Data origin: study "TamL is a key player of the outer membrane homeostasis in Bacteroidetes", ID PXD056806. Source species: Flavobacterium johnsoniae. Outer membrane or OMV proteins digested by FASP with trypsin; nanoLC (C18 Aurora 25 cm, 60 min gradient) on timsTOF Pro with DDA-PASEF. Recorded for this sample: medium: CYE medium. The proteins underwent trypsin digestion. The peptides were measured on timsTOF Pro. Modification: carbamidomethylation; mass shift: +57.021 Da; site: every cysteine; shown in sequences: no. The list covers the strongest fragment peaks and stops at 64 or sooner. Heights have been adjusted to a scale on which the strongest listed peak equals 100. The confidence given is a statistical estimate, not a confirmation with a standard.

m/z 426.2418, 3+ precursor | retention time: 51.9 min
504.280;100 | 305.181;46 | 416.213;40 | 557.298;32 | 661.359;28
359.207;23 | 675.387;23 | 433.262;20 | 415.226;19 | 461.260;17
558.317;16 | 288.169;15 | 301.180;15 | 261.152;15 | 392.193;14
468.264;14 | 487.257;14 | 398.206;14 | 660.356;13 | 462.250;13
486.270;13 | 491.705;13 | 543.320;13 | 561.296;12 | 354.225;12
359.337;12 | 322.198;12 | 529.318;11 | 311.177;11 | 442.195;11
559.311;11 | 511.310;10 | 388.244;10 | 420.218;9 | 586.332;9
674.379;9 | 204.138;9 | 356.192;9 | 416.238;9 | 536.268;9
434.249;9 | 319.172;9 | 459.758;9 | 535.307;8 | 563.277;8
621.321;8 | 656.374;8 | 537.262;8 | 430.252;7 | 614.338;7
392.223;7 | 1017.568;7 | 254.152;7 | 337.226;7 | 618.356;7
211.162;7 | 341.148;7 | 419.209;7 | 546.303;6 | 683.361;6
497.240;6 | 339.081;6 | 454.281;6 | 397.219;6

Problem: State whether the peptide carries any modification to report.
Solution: Nope.

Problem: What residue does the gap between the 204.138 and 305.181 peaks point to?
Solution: The residue matching the gap of 101.043 is threonine (T), residue mass 101.048.

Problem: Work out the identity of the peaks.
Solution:
  204.138 y2+
  305.181 y3+
  504.280 y5+
  674.379 y7+
  459.758 y9++
  1017.568 y10+
  359.207 b3+
  660.356 b6+
  415.226 y4-H2O+
  416.213 y4-NH3+
  486.270 y5-H2O+
  487.257 y5-NH3+
  656.374 y7-H2O+
  557.298 b11-NH3++

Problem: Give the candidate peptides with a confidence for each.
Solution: MKVPFGIAQTGK, 99%

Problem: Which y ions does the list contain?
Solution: y2, y3, y5, y7, y9 and y10.

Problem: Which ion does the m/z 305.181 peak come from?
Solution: Identity of m/z 305.181: y3+ - the last 3 residues (TGK), charge 1+.

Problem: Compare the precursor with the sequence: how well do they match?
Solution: The expected m/z is 426.2409, making the error +2.1 ppm.

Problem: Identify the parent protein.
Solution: Glycine--tRNA ligase (glyQS, A0A1M5RV21), residues 236 to 247.